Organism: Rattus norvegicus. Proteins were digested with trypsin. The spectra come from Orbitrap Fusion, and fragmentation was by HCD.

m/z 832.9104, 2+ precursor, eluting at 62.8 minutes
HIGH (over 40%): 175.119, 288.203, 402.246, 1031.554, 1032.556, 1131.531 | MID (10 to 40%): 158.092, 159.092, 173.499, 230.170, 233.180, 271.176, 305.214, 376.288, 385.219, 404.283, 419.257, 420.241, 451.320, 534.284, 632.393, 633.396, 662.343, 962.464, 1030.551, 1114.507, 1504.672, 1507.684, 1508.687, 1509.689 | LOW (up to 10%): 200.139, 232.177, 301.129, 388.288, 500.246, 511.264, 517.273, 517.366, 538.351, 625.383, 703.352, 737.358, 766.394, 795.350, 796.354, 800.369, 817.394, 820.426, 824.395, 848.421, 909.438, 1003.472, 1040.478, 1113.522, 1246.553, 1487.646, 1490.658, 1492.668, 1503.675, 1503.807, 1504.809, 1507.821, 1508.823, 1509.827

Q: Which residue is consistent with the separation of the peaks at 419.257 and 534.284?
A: The difference is 115.027, which corresponds to aspartate (D), residue mass 115.027.

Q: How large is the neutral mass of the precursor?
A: Mass (neutral) 1663.806 Da, computed as (m/z − 1.00728) × 2.

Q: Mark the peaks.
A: 158.09 is y1-NH3; 159.09 is Imm-W; 175.12 is y1; 271.18 is y2-NH3; 288.20 is y2; 301.13 is WN internal; 305.21 is cleaved tag; 385.22 is y3-NH3; 402.25 is y3; 419.26 is b1; 500.25 is y4-NH3; 517.27 is y4; 534.28 is b2; 662.34 is b3; 703.35 is y5; 800.37 is y6-NH3; 817.39 is y6; 820.43 is a4; 824.40 is parent-NH3^2; 848.42 is b4; 962.46 is b5; 1003.47 is y7; 1113.52 is y8-H2O; 1114.51 is y8-NH3; 1131.53 is y8; 1246.55 is y9

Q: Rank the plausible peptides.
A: [TMTpro]-NDQWNWDNIR
Probability correct: 0.99
Alternative assignments: none

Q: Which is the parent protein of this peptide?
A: Rho-associated protein kinase 2 (Rock2, Q62868), residues 356 to 365.

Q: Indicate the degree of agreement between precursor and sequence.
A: m/z calculated: 832.9087. Resulting error: +2.1 ppm.